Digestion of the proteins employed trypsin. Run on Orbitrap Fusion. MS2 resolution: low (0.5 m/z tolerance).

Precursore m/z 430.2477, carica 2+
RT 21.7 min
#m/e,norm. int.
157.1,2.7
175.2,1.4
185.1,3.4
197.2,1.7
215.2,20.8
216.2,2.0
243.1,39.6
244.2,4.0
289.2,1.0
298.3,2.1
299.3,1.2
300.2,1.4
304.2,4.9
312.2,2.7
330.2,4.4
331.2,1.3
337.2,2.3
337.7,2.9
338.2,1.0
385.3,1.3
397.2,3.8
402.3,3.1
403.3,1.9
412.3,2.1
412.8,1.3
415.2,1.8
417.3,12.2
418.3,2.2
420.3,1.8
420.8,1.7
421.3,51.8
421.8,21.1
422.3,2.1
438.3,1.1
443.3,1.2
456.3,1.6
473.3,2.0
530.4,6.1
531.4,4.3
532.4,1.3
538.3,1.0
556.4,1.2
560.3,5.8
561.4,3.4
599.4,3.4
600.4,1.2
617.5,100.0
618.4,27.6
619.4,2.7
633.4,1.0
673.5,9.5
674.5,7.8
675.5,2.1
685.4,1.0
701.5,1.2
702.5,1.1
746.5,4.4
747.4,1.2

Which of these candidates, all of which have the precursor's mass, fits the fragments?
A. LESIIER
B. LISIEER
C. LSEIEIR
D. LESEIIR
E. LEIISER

Final answer: A, LESIIER.

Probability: 0.90
Could also be: LESLLER, 0.10
Marked peaks, taking the likeliest candidate: 617.5 y5, 421.3 precursor-18^2, 243.1 b2, 618.4 y5 13C, 215.2 a2, 417.3 y3, 530.4 y4, 304.2 y2, 746.5 y6, 330.2 b3, 599.4 y5-18, 312.2 b3-18, 157.1 y1-18, 418.3 y3 13C, 747.4 y6 13C